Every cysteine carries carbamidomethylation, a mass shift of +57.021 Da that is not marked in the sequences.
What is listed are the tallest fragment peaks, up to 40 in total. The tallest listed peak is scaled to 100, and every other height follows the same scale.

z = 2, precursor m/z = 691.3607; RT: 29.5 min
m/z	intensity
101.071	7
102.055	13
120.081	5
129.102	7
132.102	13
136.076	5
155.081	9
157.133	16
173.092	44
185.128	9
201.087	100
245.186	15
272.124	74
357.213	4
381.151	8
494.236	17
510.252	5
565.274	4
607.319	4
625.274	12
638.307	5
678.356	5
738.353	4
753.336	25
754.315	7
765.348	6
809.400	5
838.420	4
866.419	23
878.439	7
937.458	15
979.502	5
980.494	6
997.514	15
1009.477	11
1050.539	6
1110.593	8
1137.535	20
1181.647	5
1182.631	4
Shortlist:
#1 AEALDGAHLMQIL - 99%
Mods: none
Theoretical neutral mass: 1380.7071 Da
Error: -0.2 ppm
Explained intensity: 69%
Backbone bonds with an ion: 8 of 12
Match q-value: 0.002
Protein's organism: Homo sapiens
Cleavage: one end was not made by the enzyme
Residues whose order the peaks leave open: A1-E2, D5-H8
Labelled peaks: 132.102 = y1, 245.186 = y2, 997.514 = y9, 1110.593 = y10, 201.087 = b2, 272.124 = b3, 765.348 = b8, 878.439 = b9, 1009.477 = b10, 1137.535 = b11, 979.502 = y9-H2O, 980.494 = y9-NH3, 173.092 = a2, 157.133 = AL-CO internal, 185.128 = AL internal, 381.151 = DGAH internal, 510.252 = HLMQ internal, 101.071 = imm. Q, 102.055 = imm. E

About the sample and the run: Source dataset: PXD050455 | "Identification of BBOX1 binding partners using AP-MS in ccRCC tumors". Source species: Homo sapiens. Sample conditions: material: cell-derived xenograft tumor; extract: HA-agarose immunoprecipitate, tryptic digest. For digestion, trypsin was used. Run on Q Exactive HF, fragmented with HCD.